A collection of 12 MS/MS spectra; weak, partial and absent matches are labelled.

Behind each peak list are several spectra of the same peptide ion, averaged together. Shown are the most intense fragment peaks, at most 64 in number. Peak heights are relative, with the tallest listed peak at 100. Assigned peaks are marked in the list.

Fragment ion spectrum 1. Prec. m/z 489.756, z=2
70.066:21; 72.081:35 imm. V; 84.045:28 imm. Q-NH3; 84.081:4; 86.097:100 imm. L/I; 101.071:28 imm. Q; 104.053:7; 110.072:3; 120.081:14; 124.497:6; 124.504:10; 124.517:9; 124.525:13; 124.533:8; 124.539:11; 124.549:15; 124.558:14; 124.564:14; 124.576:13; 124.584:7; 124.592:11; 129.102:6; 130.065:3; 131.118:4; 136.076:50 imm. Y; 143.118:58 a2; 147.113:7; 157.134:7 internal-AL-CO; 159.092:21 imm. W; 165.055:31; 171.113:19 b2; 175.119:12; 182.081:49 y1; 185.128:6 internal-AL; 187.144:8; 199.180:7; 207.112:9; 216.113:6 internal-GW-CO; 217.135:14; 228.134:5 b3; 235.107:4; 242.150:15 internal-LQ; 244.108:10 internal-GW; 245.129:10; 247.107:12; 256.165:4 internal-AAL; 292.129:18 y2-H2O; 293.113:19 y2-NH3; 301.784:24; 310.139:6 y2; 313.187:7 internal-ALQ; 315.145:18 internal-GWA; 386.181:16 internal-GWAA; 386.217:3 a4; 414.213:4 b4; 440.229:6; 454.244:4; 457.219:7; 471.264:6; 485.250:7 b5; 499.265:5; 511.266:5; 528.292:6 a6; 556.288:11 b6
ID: AVGWAALQY
Estimated probability: 99%
Runners-up: none
Molecular formula: C47H67N11O12 | Calculated monoisotopic mass: 977.4971 Da | Cleavages seen: 7 of 8 | Residues the ladder does not order: A1-V2

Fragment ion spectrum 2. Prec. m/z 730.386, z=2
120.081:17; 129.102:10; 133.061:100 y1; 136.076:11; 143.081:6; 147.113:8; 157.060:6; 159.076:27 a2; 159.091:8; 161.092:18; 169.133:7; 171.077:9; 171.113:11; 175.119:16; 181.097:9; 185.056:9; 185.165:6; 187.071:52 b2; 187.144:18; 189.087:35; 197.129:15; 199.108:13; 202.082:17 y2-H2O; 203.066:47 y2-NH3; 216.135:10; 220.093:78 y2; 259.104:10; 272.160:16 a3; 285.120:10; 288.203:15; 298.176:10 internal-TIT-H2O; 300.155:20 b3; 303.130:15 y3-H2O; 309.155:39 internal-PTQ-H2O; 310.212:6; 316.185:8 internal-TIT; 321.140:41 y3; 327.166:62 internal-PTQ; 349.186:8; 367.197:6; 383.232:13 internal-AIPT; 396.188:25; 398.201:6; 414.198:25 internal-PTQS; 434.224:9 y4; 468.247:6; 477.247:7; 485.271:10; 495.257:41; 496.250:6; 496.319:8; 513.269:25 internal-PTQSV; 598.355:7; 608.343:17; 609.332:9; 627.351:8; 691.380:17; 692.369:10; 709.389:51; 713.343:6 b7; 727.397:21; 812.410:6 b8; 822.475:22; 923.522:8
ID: DAIPTQSVLTITSN
Estimated probability: 99%
Runners-up: none
Molecular formula: C62H106N16O24 | Calculated monoisotopic mass: 1458.7566 Da | Cleavages seen: 8 of 13 | Residues the ladder does not order: D1-A2, P4-S7, L9-T10

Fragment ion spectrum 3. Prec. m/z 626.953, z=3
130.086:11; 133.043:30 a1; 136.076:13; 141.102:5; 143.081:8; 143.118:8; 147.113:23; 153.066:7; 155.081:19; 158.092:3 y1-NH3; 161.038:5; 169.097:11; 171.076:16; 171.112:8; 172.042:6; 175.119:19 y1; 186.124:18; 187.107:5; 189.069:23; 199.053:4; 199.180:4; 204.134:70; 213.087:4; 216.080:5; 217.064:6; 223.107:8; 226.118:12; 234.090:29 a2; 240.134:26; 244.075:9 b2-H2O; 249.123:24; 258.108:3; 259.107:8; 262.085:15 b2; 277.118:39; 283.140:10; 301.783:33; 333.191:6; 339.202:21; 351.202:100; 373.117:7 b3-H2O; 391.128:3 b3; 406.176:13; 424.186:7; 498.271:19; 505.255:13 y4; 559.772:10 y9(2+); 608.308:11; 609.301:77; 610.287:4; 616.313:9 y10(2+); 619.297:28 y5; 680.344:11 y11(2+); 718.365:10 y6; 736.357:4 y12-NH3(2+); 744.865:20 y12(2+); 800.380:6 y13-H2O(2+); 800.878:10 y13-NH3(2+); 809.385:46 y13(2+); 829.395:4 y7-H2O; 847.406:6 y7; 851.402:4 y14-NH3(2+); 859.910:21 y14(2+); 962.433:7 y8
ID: C(cam)TEEQIRDEVNGC(cam)IR
Estimated probability: 99%
Runners-up: none
Molecular formula: C73H123N25O29S2 | Calculated monoisotopic mass: 1877.8360 Da | Cleavages seen: 12 of 14 | Residues the ladder does not order: G12-I14

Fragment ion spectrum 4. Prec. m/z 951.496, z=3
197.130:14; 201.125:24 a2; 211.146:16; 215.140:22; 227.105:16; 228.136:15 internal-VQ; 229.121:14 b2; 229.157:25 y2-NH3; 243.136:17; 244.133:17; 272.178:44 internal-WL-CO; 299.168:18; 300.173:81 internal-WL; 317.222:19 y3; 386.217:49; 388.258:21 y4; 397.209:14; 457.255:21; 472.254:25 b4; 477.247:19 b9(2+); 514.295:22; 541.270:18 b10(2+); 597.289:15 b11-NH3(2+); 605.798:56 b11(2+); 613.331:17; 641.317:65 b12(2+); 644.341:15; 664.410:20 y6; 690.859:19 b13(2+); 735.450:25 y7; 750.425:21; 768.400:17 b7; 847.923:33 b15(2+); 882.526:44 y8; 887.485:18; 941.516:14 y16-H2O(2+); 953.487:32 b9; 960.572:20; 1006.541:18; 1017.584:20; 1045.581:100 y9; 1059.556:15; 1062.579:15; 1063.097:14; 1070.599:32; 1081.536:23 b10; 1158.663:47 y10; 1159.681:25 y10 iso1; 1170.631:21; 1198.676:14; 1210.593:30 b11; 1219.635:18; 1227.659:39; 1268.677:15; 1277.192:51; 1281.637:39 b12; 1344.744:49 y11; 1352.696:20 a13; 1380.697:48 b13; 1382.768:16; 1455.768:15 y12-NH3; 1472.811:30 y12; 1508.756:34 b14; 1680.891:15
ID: DISRPAQNAQEAVQWLYFAYLAAVK
Estimated probability: 99%
Runners-up: none
Molecular formula: C132H198N34O37 | Calculated monoisotopic mass: 2851.4657 Da | Cleavages seen: 16 of 24 | Residues the ladder does not order: D1-I2, S3-R4, P5-Q7, N8-A9, Y20-L21, A23-K25

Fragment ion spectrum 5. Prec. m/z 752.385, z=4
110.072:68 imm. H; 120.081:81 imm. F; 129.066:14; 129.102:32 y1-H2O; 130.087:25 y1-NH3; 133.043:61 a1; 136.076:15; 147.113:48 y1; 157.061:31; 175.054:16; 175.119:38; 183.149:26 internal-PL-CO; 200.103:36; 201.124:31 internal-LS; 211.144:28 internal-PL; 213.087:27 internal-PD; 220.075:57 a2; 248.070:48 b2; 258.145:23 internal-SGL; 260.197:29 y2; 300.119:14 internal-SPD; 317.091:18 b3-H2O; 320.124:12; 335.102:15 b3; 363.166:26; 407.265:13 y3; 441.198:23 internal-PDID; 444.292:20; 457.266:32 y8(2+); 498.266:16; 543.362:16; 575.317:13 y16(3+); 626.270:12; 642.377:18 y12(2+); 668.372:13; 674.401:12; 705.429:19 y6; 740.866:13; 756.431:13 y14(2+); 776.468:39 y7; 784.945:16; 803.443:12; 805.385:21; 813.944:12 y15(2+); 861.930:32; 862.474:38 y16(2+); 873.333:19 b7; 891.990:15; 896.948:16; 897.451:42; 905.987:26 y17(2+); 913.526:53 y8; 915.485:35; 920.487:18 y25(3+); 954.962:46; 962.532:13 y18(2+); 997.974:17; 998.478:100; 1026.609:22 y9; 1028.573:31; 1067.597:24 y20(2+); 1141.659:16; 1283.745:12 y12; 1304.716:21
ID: C(cam)SSC(cam)LQHPLLSPDIDSGLLHAANLFIK
Estimated probability: 99%
Runners-up: none
Molecular formula: C132H212N36O40S2 | Calculated monoisotopic mass: 3005.5103 Da | Cleavages seen: 16 of 26 | Residues the ladder does not order: C1-S2, C4-H7, P8-L9, I14-D15, S16-L18, A22-L24

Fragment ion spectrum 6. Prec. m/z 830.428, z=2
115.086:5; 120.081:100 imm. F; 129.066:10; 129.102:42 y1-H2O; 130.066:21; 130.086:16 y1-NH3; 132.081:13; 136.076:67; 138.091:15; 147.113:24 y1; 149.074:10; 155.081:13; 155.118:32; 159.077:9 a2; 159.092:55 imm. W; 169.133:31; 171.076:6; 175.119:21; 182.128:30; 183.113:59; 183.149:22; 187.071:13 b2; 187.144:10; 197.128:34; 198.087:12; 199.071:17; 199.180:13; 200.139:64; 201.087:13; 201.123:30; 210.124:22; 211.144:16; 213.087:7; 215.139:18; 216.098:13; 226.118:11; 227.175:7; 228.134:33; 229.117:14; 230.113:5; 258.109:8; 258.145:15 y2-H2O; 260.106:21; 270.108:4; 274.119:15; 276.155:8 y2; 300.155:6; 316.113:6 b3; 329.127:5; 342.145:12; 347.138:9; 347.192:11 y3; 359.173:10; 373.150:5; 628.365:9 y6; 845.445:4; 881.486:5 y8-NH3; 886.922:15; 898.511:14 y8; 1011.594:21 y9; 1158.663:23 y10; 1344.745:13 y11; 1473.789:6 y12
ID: DAEWFLNRPALAEK
Estimated probability: 99%
Runners-up: none
Molecular formula: C76H114N20O22 | Calculated monoisotopic mass: 1658.8417 Da | Cleavages seen: 9 of 13 | Residues the ladder does not order: D1-A2, N7-R8, P9-L11

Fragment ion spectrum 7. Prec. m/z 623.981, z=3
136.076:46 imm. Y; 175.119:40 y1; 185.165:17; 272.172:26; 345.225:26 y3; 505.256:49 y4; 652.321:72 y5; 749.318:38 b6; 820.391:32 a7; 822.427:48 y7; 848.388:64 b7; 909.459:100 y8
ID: AYERNN(deam)VLSGLFC(cam)GLR
Estimated probability: 55%
Runners-up: AYERN(deam)NVLSGLFC(cam)GLR (prob. 40%)

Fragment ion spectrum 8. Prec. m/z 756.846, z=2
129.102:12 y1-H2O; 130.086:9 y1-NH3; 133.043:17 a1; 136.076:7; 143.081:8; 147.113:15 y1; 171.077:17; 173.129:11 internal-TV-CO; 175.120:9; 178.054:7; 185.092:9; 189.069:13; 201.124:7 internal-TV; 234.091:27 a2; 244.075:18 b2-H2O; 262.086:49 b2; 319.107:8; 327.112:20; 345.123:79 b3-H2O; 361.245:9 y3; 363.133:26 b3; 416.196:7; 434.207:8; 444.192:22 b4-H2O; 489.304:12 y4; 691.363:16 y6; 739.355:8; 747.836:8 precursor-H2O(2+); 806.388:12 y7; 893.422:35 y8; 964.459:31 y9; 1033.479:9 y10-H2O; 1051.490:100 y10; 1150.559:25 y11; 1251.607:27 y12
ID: C(cam)TTVSASDSDQTIK
Estimated probability: 99%
Runners-up: none
Molecular formula: C59H101N17O27S | Calculated monoisotopic mass: 1511.6774 Da | Cleavages seen: 10 of 13 | Residues the ladder does not order: C1-T2, S9-D10, T12-I13

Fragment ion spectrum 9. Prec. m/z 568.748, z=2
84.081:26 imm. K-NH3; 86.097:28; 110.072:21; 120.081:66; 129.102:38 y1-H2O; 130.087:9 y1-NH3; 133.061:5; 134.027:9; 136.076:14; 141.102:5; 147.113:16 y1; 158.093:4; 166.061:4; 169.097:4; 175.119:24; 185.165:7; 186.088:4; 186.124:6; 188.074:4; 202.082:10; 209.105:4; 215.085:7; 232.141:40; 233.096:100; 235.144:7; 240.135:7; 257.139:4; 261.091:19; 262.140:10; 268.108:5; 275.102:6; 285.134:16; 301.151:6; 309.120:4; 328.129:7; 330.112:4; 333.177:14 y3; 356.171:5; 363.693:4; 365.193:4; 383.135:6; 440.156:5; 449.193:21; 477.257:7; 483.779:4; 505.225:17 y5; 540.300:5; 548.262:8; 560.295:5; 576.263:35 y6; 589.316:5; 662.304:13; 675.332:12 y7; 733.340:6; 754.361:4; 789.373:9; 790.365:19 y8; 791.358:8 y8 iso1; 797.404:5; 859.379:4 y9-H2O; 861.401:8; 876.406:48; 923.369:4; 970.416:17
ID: C(cam)VSN(deam)VAGDGEK
Estimated probability: 90%
Runners-up: none
Molecular formula: C44H73N13O20S | Calculated monoisotopic mass: 1135.4816 Da | Cleavages seen: 6 of 10 | Residues the ladder does not order: C1-S3, G7-D8, G9-E10

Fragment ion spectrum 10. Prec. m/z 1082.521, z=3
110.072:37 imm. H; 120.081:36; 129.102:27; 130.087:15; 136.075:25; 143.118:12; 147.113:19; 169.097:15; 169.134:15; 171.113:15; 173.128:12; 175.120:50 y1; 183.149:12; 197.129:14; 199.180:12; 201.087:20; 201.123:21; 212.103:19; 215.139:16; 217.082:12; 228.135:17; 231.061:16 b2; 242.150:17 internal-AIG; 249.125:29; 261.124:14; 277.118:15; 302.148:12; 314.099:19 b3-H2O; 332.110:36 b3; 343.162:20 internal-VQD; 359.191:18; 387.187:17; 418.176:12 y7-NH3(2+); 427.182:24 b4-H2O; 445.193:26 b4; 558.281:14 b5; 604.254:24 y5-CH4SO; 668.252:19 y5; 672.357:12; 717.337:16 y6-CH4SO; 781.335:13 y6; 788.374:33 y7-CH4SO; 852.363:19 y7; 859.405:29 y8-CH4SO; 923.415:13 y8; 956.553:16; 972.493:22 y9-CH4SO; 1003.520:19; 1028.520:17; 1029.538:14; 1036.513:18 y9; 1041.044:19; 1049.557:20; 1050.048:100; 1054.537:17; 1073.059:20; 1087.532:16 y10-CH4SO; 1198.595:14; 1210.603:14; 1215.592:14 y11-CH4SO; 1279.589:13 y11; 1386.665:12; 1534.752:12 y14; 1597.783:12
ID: DDTILVSIM(ox)HVNN(deam)EIGVVQDIAAIGEM(ox)C(cam)R
Estimated probability: 50%
Runners-up: DDTILVSIM(ox)HVN(deam)NEIGVVQDIAAIGEM(ox)C(cam)R (prob. 40%)

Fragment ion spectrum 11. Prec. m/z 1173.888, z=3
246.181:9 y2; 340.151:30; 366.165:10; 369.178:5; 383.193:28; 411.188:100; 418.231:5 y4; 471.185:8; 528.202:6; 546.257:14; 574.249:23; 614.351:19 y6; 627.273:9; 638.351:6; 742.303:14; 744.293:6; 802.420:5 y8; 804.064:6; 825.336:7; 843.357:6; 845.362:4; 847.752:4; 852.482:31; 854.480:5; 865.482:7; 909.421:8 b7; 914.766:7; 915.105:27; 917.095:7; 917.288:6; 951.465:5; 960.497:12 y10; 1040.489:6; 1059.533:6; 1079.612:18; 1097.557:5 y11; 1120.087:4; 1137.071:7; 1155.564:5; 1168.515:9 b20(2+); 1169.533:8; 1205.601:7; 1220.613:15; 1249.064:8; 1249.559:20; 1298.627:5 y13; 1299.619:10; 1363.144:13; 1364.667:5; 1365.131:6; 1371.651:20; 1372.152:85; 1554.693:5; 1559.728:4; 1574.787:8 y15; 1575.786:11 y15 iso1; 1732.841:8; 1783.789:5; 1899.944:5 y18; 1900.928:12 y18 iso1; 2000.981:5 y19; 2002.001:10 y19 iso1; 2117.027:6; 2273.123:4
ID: AVRC(cam)M(ox)KM(ox)AMHGVDTPIDYLNSHGTSTPVGDVK
Estimated probability: 50%
Runners-up: AVRC(cam)MKM(ox)AM(ox)HGVDTPIDYLNSHGTSTPVGDVK (prob. 20%); AVRC(cam)M(ox)KMAM(ox)HGVDTPIDYLNSHGTSTPVGDVK (prob. 15%)

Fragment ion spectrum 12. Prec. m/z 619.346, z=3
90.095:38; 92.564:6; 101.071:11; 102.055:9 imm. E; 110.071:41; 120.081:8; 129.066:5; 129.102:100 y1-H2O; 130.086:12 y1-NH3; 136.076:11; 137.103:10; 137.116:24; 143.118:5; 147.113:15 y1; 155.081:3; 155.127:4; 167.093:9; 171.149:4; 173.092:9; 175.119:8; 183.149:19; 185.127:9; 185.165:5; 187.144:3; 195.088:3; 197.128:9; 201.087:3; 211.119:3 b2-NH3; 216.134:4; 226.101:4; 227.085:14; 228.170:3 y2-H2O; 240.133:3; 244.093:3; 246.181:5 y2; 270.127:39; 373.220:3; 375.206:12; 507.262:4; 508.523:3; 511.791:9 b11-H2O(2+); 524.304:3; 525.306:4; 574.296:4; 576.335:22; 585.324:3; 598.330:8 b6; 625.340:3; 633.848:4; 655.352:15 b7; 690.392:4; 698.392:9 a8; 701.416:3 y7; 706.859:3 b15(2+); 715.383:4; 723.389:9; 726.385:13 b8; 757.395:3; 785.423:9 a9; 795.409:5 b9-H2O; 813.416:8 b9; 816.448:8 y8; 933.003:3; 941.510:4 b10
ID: ARAVAEGASKVDGAEVVVK
Estimated probability: 99%
Runners-up: none
Molecular formula: C79H138N24O27 | Calculated monoisotopic mass: 1855.0163 Da | Cleavages seen: 10 of 18 | Residues the ladder does not order: A1-E6, G13-E15

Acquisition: Species sampled: Escherichia coli. Peptides were fragmented with HCD.